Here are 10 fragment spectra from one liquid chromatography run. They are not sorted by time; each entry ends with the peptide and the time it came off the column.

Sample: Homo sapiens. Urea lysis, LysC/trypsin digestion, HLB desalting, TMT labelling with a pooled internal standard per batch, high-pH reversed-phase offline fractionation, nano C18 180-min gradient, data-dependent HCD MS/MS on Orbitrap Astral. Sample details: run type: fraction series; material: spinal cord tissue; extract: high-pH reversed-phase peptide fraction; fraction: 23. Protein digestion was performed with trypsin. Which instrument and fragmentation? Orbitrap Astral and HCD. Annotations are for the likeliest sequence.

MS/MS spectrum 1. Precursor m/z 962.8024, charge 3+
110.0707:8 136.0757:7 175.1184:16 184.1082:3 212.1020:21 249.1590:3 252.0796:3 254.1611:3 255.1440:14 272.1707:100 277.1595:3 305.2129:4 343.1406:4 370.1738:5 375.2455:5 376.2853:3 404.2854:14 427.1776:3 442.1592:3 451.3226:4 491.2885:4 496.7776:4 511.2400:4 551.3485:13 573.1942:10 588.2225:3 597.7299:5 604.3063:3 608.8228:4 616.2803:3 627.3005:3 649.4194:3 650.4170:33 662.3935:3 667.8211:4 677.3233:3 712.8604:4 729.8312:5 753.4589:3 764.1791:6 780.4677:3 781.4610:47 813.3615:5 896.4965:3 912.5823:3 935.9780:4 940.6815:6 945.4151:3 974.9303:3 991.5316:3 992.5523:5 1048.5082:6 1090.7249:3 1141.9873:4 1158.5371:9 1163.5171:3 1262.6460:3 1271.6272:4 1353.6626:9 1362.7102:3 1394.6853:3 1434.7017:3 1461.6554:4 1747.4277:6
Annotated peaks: y1 +R = 175.12 | y2 +P = 272.17 | y7 = 813.36 | y10 +TIM = 1158.54 | y11 +I = 1271.63 | y12 +Y = 1434.70 | b1 +(tmtpro)-V = 404.29 | b2 +F = 551.35 | b3 +V = 650.42 | b4 +M = 781.46 | b6 +PN = 992.55 | b9 +MDD = 1353.66 | y2-H2O = 254.16 | y2-NH3 = 255.14 | y3-NH3 = 370.17 | y11-H2O^2+ = 627.30 | a1 = 376.29 | a4 = 753.46 | int PN-CO = 184.11 | int PN = 212.10 | int MPN = 343.14 | int MHSA = 427.18 | int YITI = 491.29 | int PNMDD = 573.19 | imm. H = 110.07 | imm. Y = 136.08 | tag ion = 305.21
ID: (tmtpro)-VFVMPNMDDVYITIMHSAMDPR (prob. 99%)
RT (min): 16.1

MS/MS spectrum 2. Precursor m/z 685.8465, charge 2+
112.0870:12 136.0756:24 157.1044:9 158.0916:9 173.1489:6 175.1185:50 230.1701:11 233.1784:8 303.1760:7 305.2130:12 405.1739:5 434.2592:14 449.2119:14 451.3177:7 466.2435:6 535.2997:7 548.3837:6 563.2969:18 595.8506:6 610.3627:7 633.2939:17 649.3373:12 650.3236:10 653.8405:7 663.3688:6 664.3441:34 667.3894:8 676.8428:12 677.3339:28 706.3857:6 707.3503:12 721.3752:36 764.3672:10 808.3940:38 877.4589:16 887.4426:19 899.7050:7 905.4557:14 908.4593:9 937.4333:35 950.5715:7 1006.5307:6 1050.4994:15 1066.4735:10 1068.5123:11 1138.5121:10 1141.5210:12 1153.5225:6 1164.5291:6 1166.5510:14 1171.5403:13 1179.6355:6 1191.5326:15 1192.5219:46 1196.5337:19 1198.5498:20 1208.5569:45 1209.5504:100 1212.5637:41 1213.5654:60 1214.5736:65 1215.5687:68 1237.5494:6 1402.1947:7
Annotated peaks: y1 +R = 175.12 | y2 +Q = 303.18 | y3 +Y = 466.24 | y5 +PS = 650.32 | y6 +G = 707.35 | y7 +T = 808.39 | y8 +E = 937.43 | b1 +(tmtpro)-E = 434.26 | b2 +E = 563.30 | b3 +T = 664.34 | b4 +G = 721.38 | b6 +PS = 905.46 | b7 +Y = 1068.51 | y1-NH3 = 158.09 | y3-NH3 = 449.21 | y5-NH3 = 633.29 | b6-H2O = 887.44 | b7-H2O = 1050.50 | a2 = 535.30 | a6 = 877.46 | prec-H2O^2+ = 676.84 | prec-NH3^2+ = 677.33 | int GPSY = 405.17 | imm. R-NH3 = 112.09 | imm. Y = 136.08 | tag ion = 305.21
ID: (tmtpro)-EETGPSYQR (prob. 99%)
RT (min): 1.6

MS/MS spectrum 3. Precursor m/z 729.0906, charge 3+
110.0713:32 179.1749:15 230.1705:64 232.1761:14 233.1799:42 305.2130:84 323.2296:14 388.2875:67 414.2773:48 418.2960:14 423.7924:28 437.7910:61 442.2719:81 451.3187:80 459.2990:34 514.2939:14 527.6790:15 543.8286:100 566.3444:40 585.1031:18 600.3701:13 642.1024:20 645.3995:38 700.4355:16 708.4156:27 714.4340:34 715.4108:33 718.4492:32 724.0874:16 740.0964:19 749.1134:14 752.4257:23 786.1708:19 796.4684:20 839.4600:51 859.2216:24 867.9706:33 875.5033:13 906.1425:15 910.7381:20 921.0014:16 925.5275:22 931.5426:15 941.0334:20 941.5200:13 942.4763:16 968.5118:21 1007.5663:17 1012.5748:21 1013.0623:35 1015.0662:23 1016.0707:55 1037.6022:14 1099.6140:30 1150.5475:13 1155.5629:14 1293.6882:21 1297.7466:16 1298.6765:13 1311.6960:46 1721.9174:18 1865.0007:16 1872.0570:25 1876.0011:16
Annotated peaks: y1 +K(tmtpro) = 451.32 | y2 +D = 566.34 | y3 +W = 752.43 | y4 +S = 839.46 | y6 +LF = 1099.61 | y8 +PD = 1311.70 | b1 +(tmtpro)-H = 442.27 | b2^2+ +K(tmtpro) = 437.79 | b4^2+ +PD = 543.83 | b5^2+ +L = 600.37 | b9^2+ = 867.97 | y5-H2O = 968.51 | y8-H2O = 1293.69 | b7-H2O^2+ = 708.42 | a1 = 414.28 | imm. H = 110.07 | tag ion = 305.21
ID: (tmtpro)-HK(tmtpro)PDLFSWDK(tmtpro) (prob. 99%)
RT (min): 7.2

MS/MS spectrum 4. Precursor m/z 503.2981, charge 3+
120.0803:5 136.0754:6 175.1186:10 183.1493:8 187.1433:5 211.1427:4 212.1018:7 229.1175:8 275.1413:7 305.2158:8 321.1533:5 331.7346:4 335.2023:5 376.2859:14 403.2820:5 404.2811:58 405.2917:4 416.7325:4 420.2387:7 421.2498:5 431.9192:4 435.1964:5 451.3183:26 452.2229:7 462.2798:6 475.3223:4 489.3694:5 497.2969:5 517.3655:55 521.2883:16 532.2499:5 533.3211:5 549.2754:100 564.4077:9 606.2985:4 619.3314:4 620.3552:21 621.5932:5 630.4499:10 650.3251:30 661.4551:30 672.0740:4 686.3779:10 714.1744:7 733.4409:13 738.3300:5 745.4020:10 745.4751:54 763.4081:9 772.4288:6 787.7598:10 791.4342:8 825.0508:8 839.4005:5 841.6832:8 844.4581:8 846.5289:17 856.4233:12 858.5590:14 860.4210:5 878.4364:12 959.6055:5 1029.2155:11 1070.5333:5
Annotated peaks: y1 +R = 175.12 | y3 +NY = 452.22 | y4 +P = 549.28 | y4^2+ = 275.14 | y5 +T = 650.33 | y6 +L = 763.41 | y7 +D = 878.44 | b1 +(tmtpro)-V = 404.28 | b2 +I = 517.37 | b3 +L = 630.45 | b4 +D = 745.48 | b5 +L = 858.56 | b6 +T = 959.61 | y2-NH3 = 321.15 | y3-NH3 = 435.20 | y4-NH3 = 532.25 | y6-H2O = 745.40 | y7-H2O = 860.42 | a1 = 376.29 | a2 = 489.37 | prec-H2O^3+ = 497.30 | int PN = 212.10 | int LD = 229.12 | imm. Y = 136.08 | tag ion = 305.22
ID: (tmtpro)-VILDLTPNYR (prob. 99%)
RT (min): 10.1

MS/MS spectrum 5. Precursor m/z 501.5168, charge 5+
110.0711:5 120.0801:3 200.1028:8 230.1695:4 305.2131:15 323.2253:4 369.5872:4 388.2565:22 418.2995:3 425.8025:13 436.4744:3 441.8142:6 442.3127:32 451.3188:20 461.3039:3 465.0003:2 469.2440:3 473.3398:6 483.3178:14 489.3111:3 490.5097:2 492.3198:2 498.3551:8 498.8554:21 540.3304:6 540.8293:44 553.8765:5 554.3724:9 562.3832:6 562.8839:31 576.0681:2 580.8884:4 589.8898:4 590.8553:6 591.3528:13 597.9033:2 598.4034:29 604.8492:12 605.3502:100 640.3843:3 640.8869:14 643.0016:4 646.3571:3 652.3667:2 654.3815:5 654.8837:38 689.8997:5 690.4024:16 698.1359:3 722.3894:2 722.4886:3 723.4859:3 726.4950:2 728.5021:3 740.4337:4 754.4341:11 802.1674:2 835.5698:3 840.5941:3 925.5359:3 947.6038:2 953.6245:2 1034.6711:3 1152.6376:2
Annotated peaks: y1 +K(tmtpro) = 451.32 | y2^2+ +K(tmtpro) = 442.31 | y3^2+ +L = 498.86 | y4^2+ +Q = 562.88 | y5^2+ +A = 598.40 | b1 +(tmtpro)-L = 418.30 | b2^2+ +K(tmtpro) = 425.80 | b3^2+ +D = 483.32 | b4^2+ +D = 540.83 | b5^2+ +E = 605.35 | b6^2+ +V = 654.88 | b7^2+ +A = 690.40 | b8^2+ +Q = 754.43 | y4-NH3^2+ = 554.37 | y5-NH3^2+ = 589.89 | int AQ = 200.10 | tag ion = 305.21
ID: (tmtpro)-LK(tmtpro)DDEVAQLK(tmtpro)K(tmtpro) (prob. 99%)
RT (min): 5.6

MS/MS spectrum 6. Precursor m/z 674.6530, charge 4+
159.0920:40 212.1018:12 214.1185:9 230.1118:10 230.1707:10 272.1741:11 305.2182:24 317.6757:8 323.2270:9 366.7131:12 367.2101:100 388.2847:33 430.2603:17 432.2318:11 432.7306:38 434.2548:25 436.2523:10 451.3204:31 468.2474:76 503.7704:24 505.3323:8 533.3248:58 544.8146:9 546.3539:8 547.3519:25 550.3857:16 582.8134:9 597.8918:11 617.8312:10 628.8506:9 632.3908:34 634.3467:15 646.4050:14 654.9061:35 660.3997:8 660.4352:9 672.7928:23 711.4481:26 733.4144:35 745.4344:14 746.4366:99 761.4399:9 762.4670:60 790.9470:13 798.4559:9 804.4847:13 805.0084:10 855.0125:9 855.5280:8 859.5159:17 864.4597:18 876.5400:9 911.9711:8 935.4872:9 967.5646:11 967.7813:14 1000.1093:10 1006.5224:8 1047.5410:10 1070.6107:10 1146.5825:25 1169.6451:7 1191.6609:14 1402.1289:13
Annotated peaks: y1 +K(tmtpro) = 451.32 | y2 +V = 550.39 | y4 +PD = 762.47 | y5^2+ +K(tmtpro) = 597.89 | y6^2+ +N = 654.91 | y7^2+ +I = 711.45 | y8^2+ +W = 804.48 | y9^2+ +T = 855.01 | b1 +(tmtpro)-E = 434.25 | b2 +V = 533.32 | b3 +V = 632.39 | b4 +N = 746.44 | b5 +I = 859.52 | b11^2+ = 967.56 | y4-NH3 = 745.43 | b7-H2O = 1070.61 | a2 = 505.33 | int QT-H2O = 212.10 | int VN = 214.12 | int QT = 230.11 | int NK(tmtpro) = 547.35 | int INK(tmtpro) = 660.44 | imm. W = 159.09
ID: (tmtpro)-EVVNIQTWINK(tmtpro)PDVK(tmtpro) (prob. 99%)
RT (min): 11.1

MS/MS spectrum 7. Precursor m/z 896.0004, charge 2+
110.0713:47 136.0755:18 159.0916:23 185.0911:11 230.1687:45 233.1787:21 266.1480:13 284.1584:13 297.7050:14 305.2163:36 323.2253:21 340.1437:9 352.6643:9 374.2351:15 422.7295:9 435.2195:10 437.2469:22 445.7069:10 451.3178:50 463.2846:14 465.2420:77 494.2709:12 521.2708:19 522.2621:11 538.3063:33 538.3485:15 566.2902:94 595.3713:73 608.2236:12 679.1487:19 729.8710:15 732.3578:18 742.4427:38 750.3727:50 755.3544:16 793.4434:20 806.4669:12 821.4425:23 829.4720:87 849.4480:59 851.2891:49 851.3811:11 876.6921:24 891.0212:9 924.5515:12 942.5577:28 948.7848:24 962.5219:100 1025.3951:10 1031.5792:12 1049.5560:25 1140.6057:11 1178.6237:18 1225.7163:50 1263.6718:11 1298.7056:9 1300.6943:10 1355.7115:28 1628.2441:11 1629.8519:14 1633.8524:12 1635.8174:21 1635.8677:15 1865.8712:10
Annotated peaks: y1 +K(tmtpro) = 451.32 | y2 +S = 538.35 | y3 +G = 595.37 | y4 +F = 742.44 | y5 +S = 829.47 | y6 +I = 942.56 | y9 +PSV = 1225.72 | b1 +(tmtpro)-C(cam) = 465.24 | b2 +T = 566.29 | b4 +PS = 750.37 | b5 +V = 849.45 | b6 +I = 962.52 | b7 +S = 1049.56 | y6-H2O = 924.55 | b4-H2O = 732.36 | b8-H2O = 1178.62 | a1 = 437.25 | a5 = 821.44 | int PS = 185.09 | int PSV-H2O = 266.15 | int PSV = 284.16
ID: (tmtpro)-C(cam)TPSVISFGSK(tmtpro) (prob. 99%)
RT (min): 7.7

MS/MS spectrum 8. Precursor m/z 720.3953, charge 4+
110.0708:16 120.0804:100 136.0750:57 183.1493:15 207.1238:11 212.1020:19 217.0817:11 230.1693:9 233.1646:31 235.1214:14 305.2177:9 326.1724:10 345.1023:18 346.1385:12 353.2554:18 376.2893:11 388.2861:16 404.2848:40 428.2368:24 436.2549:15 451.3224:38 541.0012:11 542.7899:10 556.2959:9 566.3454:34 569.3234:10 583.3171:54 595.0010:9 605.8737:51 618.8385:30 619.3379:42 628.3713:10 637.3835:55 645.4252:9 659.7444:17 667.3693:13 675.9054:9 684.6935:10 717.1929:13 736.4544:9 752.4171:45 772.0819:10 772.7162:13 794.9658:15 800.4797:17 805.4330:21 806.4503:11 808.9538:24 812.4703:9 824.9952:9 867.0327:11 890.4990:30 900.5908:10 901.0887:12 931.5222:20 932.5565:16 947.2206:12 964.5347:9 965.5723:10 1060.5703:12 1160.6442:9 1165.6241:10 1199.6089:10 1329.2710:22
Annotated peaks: y1 +K(tmtpro) = 451.32 | y2 +D = 566.35 | y3 +A = 637.38 | y4 +V = 736.45 | b1 +(tmtpro)-V = 404.28 | b5 = 800.48 | b6 +M = 931.52 | b8 +PH = 1165.62 | b8^2+ = 583.32 | b9^2+ +A = 618.84 | b10^2+ +P = 667.37 | b12^2+ +IG = 752.42 | b13^2+ +L = 808.95 | b14^2+ +Y = 890.50 | a1 = 376.29 | int DT = 217.08 | imm. H = 110.07 | imm. F = 120.08 | imm. Y = 136.08 | b9^2+ iso1 = 619.34
ID: (tmtpro)-VPLADMPHAPIGLYFDTVADK(tmtpro) (prob. 99%)
RT (min): 14.2

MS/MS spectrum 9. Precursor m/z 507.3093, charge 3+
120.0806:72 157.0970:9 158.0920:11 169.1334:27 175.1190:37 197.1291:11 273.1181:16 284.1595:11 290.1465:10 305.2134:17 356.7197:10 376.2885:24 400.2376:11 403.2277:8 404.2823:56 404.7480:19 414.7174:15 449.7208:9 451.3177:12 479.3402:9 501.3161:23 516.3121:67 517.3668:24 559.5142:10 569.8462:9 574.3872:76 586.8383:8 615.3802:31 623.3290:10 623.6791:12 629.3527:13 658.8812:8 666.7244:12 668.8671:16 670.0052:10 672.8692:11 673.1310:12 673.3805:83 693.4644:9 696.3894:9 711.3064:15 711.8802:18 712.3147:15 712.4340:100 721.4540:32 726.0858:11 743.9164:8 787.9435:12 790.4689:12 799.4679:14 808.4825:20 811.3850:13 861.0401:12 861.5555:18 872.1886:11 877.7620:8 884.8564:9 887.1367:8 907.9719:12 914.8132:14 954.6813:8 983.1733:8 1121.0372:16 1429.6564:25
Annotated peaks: y1 +R = 175.12 | y2 +D = 290.15 | y3 +I = 403.23 | y4 +I = 516.31 | y5 +V = 615.38 | y6 +P = 712.43 | y6^2+ = 356.72 | y7 +S = 799.47 | y7^2+ = 400.24 | b1 +(tmtpro)-V = 404.28 | b2 +L = 517.37 | b3 +G = 574.39 | b4 +F = 721.45 | b5 +S = 808.48 | y1-NH3 = 158.09 | y2-NH3 = 273.12 | b5-H2O = 790.47 | a1 = 376.29 | a4 = 693.46 | int PV-CO = 169.13 | int PV = 197.13 | int SPV = 284.16 | imm. F = 120.08 | tag ion = 305.21
ID: (tmtpro)-VLGFSPVIIDR (prob. 99%)
RT (min): 12.5

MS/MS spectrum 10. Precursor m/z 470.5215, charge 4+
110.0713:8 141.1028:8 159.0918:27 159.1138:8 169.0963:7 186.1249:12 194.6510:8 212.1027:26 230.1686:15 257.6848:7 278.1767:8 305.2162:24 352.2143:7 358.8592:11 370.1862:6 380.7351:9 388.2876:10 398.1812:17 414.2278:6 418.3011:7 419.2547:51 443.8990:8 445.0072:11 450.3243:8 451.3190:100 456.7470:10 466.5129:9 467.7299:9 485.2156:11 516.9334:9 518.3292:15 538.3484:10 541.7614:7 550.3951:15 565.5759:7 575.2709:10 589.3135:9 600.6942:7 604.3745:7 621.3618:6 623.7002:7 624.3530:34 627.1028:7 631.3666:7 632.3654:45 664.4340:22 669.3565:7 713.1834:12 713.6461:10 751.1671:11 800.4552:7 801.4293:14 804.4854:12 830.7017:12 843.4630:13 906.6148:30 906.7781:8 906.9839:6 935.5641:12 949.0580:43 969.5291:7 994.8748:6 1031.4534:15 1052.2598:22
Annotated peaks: y1 +K(tmtpro) = 451.32 | y2 +V = 550.40 | y3 +N = 664.43 | y8^2+ = 624.35 | b1 +(tmtpro)-N = 419.25 | b2 +V = 518.33 | b3 +N = 632.37 | b5 +PN = 843.46 | a3 = 604.37 | int PNW = 398.18 | int PNWS = 485.22 | imm. W = 159.09 | tag ion = 305.22
ID: (tmtpro)-NVNPNWSVNVK(tmtpro) (prob. 99%)
RT (min): 6.9